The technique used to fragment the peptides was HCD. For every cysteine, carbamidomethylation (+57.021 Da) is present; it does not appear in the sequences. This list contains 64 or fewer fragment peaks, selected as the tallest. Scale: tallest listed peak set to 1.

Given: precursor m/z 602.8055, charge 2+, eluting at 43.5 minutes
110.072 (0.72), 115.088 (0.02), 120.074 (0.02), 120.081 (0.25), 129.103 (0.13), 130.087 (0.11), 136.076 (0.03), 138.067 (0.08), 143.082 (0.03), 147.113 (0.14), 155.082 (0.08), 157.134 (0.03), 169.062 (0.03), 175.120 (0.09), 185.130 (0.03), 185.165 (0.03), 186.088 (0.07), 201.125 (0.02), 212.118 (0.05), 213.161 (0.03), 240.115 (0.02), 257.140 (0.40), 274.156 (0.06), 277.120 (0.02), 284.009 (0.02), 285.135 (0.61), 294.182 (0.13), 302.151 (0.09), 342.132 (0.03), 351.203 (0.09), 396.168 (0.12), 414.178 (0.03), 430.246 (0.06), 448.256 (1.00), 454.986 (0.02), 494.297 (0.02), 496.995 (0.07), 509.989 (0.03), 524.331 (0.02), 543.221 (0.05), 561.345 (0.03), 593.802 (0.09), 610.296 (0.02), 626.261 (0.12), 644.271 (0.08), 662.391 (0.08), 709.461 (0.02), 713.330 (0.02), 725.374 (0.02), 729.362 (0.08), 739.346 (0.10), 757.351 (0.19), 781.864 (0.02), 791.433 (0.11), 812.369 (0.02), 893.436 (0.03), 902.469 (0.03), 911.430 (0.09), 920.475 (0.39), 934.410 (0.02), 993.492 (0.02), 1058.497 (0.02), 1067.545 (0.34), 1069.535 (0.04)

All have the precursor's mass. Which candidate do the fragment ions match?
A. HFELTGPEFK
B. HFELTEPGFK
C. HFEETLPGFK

Final answer: C, HFEETLPGFK.

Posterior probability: 99%
Fragment ions: 147.113: y1 | 294.182: y2 | 351.203: y3 | 448.256: y4 | 561.345: y5 | 662.391: y6 | 791.433: y7 | 920.475: y8 | 1067.545: y9 | 285.135: b2 | 414.178: b3 | 543.221: b4 | 644.271: b5 | 757.351: b6 | 911.430: b8 | 1058.497: b9 | 129.103: y1-H2O | 130.087: y1-NH3 | 430.246: y4-H2O | 902.469: y8-H2O | 396.168: b3-H2O | 626.261: b5-H2O | 739.346: b6-H2O | 257.140: a2 | 729.362: a6 | 593.802: prec-H2O 2+ | 155.082: PG internal | 277.120: FE internal | 302.151: PGF internal | 110.072: imm. H | 120.081: imm. F